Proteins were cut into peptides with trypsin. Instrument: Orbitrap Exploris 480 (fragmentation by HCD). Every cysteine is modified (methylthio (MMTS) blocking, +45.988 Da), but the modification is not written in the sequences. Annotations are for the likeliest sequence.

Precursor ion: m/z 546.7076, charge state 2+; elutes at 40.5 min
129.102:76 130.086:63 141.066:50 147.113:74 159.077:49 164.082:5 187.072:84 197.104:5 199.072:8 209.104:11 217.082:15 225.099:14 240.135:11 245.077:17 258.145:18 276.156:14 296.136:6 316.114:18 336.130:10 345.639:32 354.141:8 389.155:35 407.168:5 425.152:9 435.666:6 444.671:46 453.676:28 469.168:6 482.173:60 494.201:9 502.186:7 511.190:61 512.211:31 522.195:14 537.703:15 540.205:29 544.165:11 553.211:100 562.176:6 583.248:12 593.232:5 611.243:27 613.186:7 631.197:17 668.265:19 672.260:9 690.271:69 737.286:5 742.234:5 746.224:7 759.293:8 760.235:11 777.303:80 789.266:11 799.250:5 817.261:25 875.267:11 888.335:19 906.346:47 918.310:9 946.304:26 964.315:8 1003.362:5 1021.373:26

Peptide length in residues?
It contains 10 residues.

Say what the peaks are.
y1+ = 147.113, y2+ = 276.156, y3+ = 425.152, y4+ = 482.173, y5+ = 553.211, y6+ = 690.271, y6++ = 345.639, y7+ = 777.303, y7++ = 389.155, y8+ = 906.346, y8++ = 453.676, y9+ = 1021.373, y9++ = 511.190, b2+ = 187.072, b3+ = 316.114, b5+ = 540.205, b6+ = 611.243, b7+ = 668.265, b8+ = 817.261, b9+ = 946.304, y1-H2O+ = 129.102, y1-NH3+ = 130.086, y2-H2O+ = 258.145, y6-H2O+ = 672.260, y7-H2O+ = 759.293, y8-H2O+ = 888.335, y8-H2O++ = 444.671, y9-H2O+ = 1003.362, y9-H2O++ = 502.186, b5-H2O+ = 522.195, b6-H2O+ = 593.232, b8-H2O+ = 799.250, a2+ = 159.077, a5+ = 512.211, a6+ = 583.248, a8+ = 789.266, a9+ = 918.310, p-H2O++ = 537.703, int. SH-CO = 197.104, int. ES-H2O = 199.072, int. HA = 209.104, int. ES = 217.082, int. SH = 225.099, int. DE = 245.077, int. SHA = 296.136, int. ESH-H2O = 336.130, int. ESH = 354.141, int. DESH = 469.168

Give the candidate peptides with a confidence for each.
ADESHAGCEK 0.99

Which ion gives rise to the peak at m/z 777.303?
m/z 777.303 corresponds to y7+, i.e. the last 7 residues (SHAGCEK), charge 1+.

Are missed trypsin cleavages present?
The peptide contains none.

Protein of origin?
Albumin (ALB, P02769, Bos taurus), residues 79 to 88.